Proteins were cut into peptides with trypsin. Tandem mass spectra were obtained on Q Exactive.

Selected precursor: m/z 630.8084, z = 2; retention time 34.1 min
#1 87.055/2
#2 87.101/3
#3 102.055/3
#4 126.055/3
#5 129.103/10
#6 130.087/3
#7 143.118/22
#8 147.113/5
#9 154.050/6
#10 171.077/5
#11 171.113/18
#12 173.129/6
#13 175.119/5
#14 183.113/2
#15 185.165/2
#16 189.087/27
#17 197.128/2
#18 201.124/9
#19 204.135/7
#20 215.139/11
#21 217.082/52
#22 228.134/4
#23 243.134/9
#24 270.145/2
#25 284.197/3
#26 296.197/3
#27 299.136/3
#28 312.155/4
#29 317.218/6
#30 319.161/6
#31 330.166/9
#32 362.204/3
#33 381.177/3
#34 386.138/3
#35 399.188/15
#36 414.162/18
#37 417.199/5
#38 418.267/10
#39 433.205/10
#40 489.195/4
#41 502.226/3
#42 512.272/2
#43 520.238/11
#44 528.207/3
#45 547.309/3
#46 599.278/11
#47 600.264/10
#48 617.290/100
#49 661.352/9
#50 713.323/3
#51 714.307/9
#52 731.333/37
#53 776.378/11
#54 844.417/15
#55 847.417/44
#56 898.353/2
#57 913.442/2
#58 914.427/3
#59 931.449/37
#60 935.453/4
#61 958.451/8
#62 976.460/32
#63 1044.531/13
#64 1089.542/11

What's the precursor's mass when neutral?
In daltons, 1259.602, from (m/z − 1.00728) × 2.

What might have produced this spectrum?
SELSLNPSNDGK (near certain, 99%)

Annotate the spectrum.
87.055 -> imm(N) | 102.055 -> imm(E) | 129.103 -> y1-H2O | 130.087 -> y1-NH3 | 147.113 -> y1 | 173.129 -> internal LS-CO | 183.113 -> internal LS-H2O | 189.087 -> a2 | 201.124 -> internal LS | 204.135 -> y2 | 215.139 -> internal EL-CO | 217.082 -> b2 | 228.134 -> internal LN | 243.134 -> internal EL | 299.136 -> internal NPS | 312.155 -> b3-H2O | 319.161 -> y3 | 330.166 -> b3 | 399.188 -> b4-H2O | 414.162 -> internal PSND | 417.199 -> b4 | 433.205 -> y4 | 502.226 -> y5-H2O | 512.272 -> b5-H2O | 520.238 -> y5 | 599.278 -> y6-H2O | 600.264 -> y6-NH3 | 617.290 -> y6 | 713.323 -> y7-H2O | 714.307 -> y7-NH3 | 731.333 -> y7 | 844.417 -> y8 | 913.442 -> y9-H2O | 914.427 -> y9-NH3 | 931.449 -> y9 | 1044.531 -> y10

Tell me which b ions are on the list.
b2, b3 and b4.